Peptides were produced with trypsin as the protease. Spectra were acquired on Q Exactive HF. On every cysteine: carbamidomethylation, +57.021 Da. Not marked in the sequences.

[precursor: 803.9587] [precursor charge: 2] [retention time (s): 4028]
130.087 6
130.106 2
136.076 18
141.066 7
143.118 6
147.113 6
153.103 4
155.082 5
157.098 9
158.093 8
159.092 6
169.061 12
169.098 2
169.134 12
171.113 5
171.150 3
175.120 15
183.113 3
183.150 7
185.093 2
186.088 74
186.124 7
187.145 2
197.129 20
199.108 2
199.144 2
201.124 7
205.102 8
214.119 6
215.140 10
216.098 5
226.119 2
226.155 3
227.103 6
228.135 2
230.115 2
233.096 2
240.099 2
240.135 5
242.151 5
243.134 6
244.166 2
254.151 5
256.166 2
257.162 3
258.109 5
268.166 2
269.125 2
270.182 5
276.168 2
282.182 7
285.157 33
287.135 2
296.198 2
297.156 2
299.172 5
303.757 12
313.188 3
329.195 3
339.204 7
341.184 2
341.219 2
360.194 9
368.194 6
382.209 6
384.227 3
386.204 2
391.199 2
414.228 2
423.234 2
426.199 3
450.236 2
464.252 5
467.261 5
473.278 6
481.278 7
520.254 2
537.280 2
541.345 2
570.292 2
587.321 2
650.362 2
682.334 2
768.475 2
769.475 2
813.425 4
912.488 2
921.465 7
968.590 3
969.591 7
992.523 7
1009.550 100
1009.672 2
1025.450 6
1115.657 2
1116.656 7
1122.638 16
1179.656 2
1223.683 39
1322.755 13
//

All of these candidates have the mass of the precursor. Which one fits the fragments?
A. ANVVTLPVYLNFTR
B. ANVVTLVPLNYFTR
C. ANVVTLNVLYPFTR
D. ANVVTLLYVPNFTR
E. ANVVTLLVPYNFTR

Answer: A
Matched b and y ions per candidate: 13 for A, 11 for B, 10 for C, 11 for D and 11 for E.

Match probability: 90%
Matched peaks: 136.08: imm(Y), 158.09: a2, 169.06: b2-NH3, 169.13: int. PV-CO, 171.15: int. VV-CO, 175.12: y1, 183.11: int. VT-H2O, 186.09: b2, 186.12: int. NV-CO, 187.15: int. TL-CO, 197.13: int. PV, 199.14: int. VV, 201.12: int. VT, 214.12: int. NV, 215.14: int. TL, 228.14: int. LN, 257.16: a3, 276.17: y2, 285.16: b3, 313.19: int. NVV, 360.19: int. PVY, 384.23: b4, 391.20: int. YLN, 423.23: y3, 467.26: b5-H2O, 473.28: int. LPVY, 520.25: y4-NH3, 537.28: y4, 587.32: int. PVYLN, 650.36: y5, 813.43: y6, 992.52: y8-NH3, 1009.55: y8, 1122.64: y9, 1223.68: y10, 1322.76: y11